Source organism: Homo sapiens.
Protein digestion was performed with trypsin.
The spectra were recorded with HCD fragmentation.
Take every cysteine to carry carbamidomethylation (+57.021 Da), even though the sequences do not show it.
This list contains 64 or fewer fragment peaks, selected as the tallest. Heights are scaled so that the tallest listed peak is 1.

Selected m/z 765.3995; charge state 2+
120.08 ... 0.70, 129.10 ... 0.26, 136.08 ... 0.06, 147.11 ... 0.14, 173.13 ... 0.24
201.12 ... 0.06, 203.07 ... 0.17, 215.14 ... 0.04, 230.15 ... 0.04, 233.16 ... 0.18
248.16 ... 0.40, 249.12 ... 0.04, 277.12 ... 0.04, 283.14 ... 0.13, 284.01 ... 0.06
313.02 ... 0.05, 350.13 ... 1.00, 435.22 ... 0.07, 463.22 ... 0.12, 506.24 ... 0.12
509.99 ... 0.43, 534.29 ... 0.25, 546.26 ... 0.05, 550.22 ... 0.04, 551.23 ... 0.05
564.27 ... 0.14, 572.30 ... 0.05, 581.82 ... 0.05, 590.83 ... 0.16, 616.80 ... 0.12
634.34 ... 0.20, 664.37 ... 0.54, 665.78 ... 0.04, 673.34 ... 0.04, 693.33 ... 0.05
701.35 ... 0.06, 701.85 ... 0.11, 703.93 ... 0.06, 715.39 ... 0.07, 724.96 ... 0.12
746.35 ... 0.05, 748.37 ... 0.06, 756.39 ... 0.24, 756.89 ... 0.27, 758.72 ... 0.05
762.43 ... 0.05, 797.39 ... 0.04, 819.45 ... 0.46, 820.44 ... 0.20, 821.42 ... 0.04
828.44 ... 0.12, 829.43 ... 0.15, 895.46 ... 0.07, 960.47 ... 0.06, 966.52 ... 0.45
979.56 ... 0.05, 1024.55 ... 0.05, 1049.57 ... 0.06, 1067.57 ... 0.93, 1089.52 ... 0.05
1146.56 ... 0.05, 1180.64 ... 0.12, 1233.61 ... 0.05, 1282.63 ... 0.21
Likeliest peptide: SDFITFGKKEETK
Chance of being right: 99%
Modifications: none; Molecular formula: C69H108N16O23; Explained intensity: 70%; Bond coverage: 10 of 12; Stretches of unproven order: S1-D2
Ion assignments: F immonium = 120.08 | y1-H2O+ = 129.10 | y1+ = 147.11 | b2+ = 203.07 | int(IT) = 215.14 | y2-H2O+ = 230.15 | y2+ = 248.16 | int(TF) = 249.12 | b3+ = 350.13 | a4+ = 435.22 | b4+ = 463.22 | y4+ = 506.24 | y9++ = 534.29 | b5-H2O+ = 546.26 | b5+ = 564.27 | y10-H2O++ = 581.82 | y10++ = 590.83 | y5+ = 634.34 | y11++ = 664.37 | precursor-H2O++ = 756.39 | precursor-H2O++ M+1 = 756.89 | y6+ = 762.43 | y7+ = 819.45 | y8+ = 966.52 | b9+ = 1024.55 | y9-H2O+ = 1049.57 | y9+ = 1067.57 | y10+ = 1180.64 | b11+ = 1282.63